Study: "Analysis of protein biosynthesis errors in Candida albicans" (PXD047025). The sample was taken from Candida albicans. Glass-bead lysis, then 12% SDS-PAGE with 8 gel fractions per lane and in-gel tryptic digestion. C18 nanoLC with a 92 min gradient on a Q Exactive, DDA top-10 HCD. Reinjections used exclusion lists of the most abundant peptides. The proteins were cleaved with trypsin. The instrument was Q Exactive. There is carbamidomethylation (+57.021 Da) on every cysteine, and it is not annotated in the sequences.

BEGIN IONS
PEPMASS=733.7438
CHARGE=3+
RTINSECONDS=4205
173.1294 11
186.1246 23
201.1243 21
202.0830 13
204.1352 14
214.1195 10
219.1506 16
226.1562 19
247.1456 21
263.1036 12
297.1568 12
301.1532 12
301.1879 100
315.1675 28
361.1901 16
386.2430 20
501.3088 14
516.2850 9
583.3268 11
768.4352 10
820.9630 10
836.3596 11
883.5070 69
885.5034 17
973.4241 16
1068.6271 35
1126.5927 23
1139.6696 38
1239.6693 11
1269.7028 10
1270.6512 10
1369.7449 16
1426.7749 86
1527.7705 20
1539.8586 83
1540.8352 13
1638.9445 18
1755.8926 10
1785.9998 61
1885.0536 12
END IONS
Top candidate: unassigned
Neutral mass: 2198.210 Da